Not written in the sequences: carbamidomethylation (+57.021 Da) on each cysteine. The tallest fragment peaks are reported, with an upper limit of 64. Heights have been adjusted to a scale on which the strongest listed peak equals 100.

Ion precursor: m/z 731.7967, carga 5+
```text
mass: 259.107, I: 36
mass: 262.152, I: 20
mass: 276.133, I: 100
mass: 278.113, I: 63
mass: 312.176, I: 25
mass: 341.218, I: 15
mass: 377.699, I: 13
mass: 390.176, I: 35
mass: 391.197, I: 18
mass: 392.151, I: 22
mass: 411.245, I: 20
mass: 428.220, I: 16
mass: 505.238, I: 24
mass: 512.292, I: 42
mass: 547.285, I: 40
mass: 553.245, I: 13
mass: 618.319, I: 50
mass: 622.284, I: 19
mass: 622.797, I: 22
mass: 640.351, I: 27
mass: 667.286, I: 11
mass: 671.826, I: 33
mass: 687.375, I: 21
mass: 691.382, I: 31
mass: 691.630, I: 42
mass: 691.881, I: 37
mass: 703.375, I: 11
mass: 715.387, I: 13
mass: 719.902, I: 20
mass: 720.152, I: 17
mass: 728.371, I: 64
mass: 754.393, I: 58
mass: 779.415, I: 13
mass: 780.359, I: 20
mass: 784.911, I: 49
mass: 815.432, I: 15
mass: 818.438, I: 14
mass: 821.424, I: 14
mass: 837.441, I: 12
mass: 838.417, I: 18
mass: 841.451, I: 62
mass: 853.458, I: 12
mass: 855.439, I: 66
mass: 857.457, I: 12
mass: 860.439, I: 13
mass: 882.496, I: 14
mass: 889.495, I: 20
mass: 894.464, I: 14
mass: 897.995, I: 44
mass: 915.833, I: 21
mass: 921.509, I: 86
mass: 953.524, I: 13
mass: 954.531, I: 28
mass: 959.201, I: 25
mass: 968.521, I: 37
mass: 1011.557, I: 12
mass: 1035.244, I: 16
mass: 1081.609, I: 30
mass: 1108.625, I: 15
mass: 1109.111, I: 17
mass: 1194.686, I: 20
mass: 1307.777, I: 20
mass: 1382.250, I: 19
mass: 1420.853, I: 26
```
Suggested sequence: FQNYNILPGGVHVSETQNHVIILILTNQTVHR [high]
Modified residues: none
Chemical formula: C164H260N48O47
Calculated mass: 3653.9430 Da
Precursor mass error: +1.1 ppm
Share of listed intensity explained: 50%
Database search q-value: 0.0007
Precursor neutral mass: 3653.947 Da
Residues the ladder does not order: F1-Q2, P8-V13, S14-V20, H31-R32
Fragment matches:
- 312.176: y2 +HR
- 411.245: y3 +V
- 512.292: y4 +T
- 640.351: y5 +Q
- 754.393: y6 +N
- 377.699: y6^2
- 855.439: y7 +T
- 428.220: y7^2
- 968.521: y8 +L
- 1081.609: y9 +I
- 1194.686: y10 +L
- 1307.777: y11 +I
- 1420.853: y12 +I
- 1108.625: y19^2
- 921.509: y25^3
- 959.201: y26^3 +L
- 276.133: b2 +FQ
- 390.176: b3 +N
- 553.245: b4 +Y
- 667.286: b5 +N
- 780.359: b6 +I
- 837.441: y7-18
- 838.417: y7-17
- 259.107: b2-17
- 278.113: int NY
- 341.218: int NIL
- 391.197: int YNI
- 505.238: int NYNI

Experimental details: The sample material stems from Mus musculus. Experimental condition: strain: Neuro2a; material: cells; genotype: Pdzd8-V5-TurboID knock-in; treatment: biotin; dose: 50 µM; time: 30 min; medium: DMEM complete; extract: streptavidin-enriched biotinylated peptides. Digested with trypsin. Acquisition was done on Q Exactive.